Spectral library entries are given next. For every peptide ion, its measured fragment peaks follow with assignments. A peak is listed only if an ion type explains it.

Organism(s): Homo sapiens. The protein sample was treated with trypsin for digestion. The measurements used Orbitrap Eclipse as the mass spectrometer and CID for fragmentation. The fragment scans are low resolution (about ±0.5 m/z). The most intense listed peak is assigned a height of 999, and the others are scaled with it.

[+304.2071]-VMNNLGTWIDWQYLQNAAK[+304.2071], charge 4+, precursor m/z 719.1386
451.32	999	y1
452.27	205	y1 13C
522.37	918	y2
523.36	145	y2 13C
593.37	151	y3
667.55	420	b9^2
707.43	167	y4
763.36	181	b4
771.02	634	y10^2
817.99	264	b11^2
876.54	130	b5
920.66	194	y12^2
999.60	304	y14^2
1034.57	127	b7
Chance of being right: 99%

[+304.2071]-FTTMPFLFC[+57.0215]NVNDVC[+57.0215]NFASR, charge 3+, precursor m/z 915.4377
333.19	76	y3
452.30	55	b1
480.25	56	y4
571.98	123	b7^2
594.33	142	y5
645.47	122	b8^2
728.40	56	y12^2
754.27	417	y6
755.27	142	y6 13C
785.40	307	b4
786.42	84	b4 13C
832.12	999	b11^2
849.27	327	y14-H2O^2
853.39	125	y7
946.71	115	b13^2
968.46	86	y8
969.41	56	y8 13C
980.61	58	y16^2
996.23	318	b14^2
1029.58	106	b6
1065.51	77	y9-NH3
1082.45	367	y9
1083.44	180	y9 13C
1142.57	163	b7
1143.60	75	b7 13C
1206.76	565	b17^2
1242.30	208	b18^2
1289.63	130	b8
1290.68	68	b8 13C
1295.53	58	y11
Chance of being right: 99%

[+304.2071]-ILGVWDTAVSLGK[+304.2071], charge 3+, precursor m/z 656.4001
451.30	156	y1
452.32	23	y1 13C
508.36	691	y2
509.33	130	y2 13C
571.99	161	b8-H2O^2
580.96	157	b8^2
621.48	70	y3
622.42	23	y3 13C
630.53	398	b9^2
664.82	144	b10-H2O^2
674.01	153	b10^2
687.54	30	b4
688.51	13	b4 13C
708.44	84	y4
709.39	27	y4 13C
721.61	999	b11-H2O^2
730.63	98	b11^2
759.11	275	b12^2
Chance of being right: 99%

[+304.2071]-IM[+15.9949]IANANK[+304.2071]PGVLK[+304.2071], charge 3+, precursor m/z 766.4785
418.31	102	b1
451.32	168	y1
564.43	182	y2
625.55	123	y6^2
682.50	113	y7^2
741.02	999	b8^2
817.59	742	y5
818.59	202	y5 13C
Chance of being right: 99%